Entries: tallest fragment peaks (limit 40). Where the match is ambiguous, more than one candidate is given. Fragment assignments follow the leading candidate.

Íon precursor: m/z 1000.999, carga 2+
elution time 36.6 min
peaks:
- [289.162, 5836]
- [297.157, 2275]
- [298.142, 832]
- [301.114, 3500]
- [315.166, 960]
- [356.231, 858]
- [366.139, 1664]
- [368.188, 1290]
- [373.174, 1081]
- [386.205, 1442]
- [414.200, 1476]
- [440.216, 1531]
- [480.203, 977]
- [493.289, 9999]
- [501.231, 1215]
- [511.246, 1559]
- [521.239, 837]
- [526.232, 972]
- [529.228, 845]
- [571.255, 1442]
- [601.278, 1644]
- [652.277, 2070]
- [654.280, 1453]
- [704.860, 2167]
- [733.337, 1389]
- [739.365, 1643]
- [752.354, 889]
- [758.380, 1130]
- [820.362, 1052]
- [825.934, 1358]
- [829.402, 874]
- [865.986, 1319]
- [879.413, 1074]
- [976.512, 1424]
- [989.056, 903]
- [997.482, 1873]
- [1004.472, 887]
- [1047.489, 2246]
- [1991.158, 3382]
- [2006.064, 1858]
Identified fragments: 521.239 y5; 652.277 y6; 356.231 b3; 493.289 b4; 976.512 b9; 825.934 b16 2+
Top hit: KQVHPDTGISSKAMGIMNS, 90%
Elemental formula: C83H141N25O28S2 | Share of listed intensity explained: 23% | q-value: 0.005 | Observed mass: 1999.983 Da | Order not fixed by the main ion series: K1-V3, P5-I9, S10-A13, G15-I16, M17-S19

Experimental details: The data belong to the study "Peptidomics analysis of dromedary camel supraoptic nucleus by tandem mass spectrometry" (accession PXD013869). Sample: Camelus dromedarius. Sample details: run type: fraction series; material: supraoptic nucleus; setting: winter; extract: aqueous 2,5-dihydroxybenzoic acid extract, C18 HPLC fraction. No protease was used to prepare these peptides. The data come from impact HD.